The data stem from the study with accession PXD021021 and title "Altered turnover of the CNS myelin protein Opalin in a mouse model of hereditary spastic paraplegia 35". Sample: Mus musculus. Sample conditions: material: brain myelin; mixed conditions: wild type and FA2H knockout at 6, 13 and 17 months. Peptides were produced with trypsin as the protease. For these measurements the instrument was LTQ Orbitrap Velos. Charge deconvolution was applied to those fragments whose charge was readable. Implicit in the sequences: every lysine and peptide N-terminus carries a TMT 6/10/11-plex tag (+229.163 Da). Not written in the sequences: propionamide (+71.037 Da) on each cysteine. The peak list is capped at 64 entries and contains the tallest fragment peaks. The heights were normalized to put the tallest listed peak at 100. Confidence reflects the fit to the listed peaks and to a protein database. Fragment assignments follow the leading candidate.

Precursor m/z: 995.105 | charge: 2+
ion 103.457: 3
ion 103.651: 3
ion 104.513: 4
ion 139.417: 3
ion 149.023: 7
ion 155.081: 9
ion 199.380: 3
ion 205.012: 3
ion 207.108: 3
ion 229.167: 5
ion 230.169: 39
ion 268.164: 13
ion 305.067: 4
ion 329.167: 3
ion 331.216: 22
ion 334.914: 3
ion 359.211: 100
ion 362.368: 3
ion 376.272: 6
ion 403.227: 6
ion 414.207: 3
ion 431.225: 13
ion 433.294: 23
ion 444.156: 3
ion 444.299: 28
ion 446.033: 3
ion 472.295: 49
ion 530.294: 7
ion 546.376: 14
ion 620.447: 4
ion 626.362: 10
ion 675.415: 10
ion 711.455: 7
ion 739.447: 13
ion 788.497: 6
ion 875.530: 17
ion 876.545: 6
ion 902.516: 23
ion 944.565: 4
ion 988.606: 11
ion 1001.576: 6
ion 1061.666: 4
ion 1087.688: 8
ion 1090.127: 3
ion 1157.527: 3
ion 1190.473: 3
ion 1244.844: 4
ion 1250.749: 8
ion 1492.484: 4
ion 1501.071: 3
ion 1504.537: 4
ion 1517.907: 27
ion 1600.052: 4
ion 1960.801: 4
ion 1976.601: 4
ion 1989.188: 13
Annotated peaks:
155.081 internal PG
230.169 cleaved tag
268.164 internal IPG
331.216 a1+
359.211 b1+
376.272 y1+
431.225 internal PGIY
433.294 y2+
444.299 a2+
472.295 b2+
530.294 internal PGIYV
546.376 y3+
626.362 b4+
675.415 y4+
711.455 a5+
739.447 b5+
788.497 y5+
875.530 y6+
902.516 b6+
988.606 y7+
1001.576 b7+
1087.688 y8+
1250.749 y9+
1517.907 y12+
1989.188 precursor+
Best candidate: EIPGIYVLSLEIGK (very strong)
Modified residues: only the fixed ones
Elemental formula: C88[13C]8H159N17[15N]2O25
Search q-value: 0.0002
From protein: Palmitoyl-protein thioesterase 1 (Ppt1, O88531)
Species: Mus musculus
Residues the ladder does not order: P3-G4